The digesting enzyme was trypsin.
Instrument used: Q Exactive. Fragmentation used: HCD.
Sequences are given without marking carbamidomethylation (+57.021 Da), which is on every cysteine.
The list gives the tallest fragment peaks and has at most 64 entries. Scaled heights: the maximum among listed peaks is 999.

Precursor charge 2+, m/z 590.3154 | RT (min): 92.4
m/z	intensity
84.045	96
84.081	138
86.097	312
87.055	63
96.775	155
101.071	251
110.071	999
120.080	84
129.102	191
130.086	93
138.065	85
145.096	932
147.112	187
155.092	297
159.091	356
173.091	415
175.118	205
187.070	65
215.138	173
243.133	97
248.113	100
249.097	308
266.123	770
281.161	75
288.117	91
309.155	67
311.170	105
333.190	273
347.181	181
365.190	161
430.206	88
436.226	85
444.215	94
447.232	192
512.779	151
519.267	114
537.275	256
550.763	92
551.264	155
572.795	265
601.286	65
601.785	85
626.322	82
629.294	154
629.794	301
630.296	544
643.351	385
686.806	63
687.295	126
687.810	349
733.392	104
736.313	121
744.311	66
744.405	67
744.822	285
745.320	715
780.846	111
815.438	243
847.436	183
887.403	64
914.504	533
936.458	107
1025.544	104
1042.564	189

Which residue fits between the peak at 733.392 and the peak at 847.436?
A difference of 114.044 is observed; it matches asparagine (N), residue mass 114.043.

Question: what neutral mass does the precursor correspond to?
The m/z less the proton mass (1.00728), all multiplied by 2, is 1178.616 Da.

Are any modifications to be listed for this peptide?
No reportable modification.

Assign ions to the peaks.
Q-NH3 immonium (84.045), K-NH3 immonium (84.081), N immonium (87.055), Q immonium (101.071), H immonium (110.071), y1-H2O (129.102), y1-NH3 (130.086), int. AT-CO (145.096), y1 (147.112), W immonium (159.091), int. AT (173.091), b2-H2O (248.113), b2-NH3 (249.097), b2 (266.123), b6-NH3^2 (309.155), int. PVN (311.170), y2 (333.190), b3-H2O (347.181), b3 (365.190), y3-NH3 (430.206), b4 (436.226), y3 (447.232), y9-H2O^2 (512.779), b5-H2O (519.267), b5 (537.275), y5-NH3 (626.322), y5 (643.351), b7 (733.392), y6 (744.405), y7 (815.438), b8 (847.436), y8 (914.504), y9-NH3 (1025.544), y9 (1042.564)

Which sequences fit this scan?
HQVATPVNWK
Conf.: firm, 99%
Lower-ranked matches: none